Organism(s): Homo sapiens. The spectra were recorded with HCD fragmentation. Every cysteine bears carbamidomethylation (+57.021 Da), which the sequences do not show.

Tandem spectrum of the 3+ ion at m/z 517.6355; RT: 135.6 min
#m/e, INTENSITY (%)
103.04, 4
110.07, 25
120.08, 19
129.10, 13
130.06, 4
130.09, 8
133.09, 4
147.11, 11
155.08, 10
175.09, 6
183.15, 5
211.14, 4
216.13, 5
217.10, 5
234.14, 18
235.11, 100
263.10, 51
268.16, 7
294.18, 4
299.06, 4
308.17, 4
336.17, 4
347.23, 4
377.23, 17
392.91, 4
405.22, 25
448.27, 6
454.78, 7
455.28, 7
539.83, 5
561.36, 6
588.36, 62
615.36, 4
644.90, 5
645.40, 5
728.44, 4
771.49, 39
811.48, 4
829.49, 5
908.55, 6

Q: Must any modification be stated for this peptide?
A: No, none.

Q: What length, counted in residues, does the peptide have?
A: Residue count: 14.

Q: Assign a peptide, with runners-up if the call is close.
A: DFIPGLHPILTLSK (99%)

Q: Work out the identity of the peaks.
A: y1 147.11, y2 234.14, y3 347.23, y4 448.27, y5 561.36, y7 771.49, y8 908.55, y8^2+ 454.78, y10^2+ 539.83, y11^2+ 588.36, y12^2+ 644.90, b2 263.10, y1-18 129.10, y1-17 130.09, y2-18 216.13, a2 235.11, int(PG) 155.08, int(IP-28) 183.15, int(IP) 211.14, int(IPG) 268.16, int(GLH) 308.17, int(PGLH) 405.22, int(PGLHPI) 615.36, imm(H) 110.07, imm(F) 120.08, y8^2+ iso1 455.28, y12^2+ iso1 645.40

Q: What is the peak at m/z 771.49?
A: The m/z 771.49 peak is y7, meaning the last 7 residues (PILTLSK), charge 1+.

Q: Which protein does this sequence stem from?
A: Leptin (LEP, P41159), residues 61 to 74.

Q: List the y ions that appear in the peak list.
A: y1, y2, y3, y4, y5, y7, y8, y10, y11 and y12.

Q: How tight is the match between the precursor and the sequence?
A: Expected m/z 517.6362; deviation -1.4 ppm.